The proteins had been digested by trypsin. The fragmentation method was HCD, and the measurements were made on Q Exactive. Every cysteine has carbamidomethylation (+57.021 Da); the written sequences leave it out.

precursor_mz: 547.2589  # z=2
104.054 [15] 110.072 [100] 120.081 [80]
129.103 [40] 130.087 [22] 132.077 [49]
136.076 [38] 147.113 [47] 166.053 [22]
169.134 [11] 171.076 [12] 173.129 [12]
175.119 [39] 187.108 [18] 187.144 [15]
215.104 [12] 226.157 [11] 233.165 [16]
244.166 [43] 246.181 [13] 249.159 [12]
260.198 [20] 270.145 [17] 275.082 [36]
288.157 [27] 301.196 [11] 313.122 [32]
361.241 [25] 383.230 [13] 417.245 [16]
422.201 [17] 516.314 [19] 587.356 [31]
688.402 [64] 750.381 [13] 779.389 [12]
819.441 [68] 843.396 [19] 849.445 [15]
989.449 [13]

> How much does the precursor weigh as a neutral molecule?
Computed: 1092.503 Da. Method: (m/z − 1.00728) × 2.

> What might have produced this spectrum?
NCMTAVLER (99%)

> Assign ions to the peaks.
104.054 is imm. M; 175.119 is y1; 275.082 is b2; 417.245 is y3; 516.314 is y4; 587.356 is y5; 688.402 is y6; 819.441 is y7

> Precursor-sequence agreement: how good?
Compared with the calculated m/z (547.2601), the error amounts to -2.1 ppm.

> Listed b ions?
b2.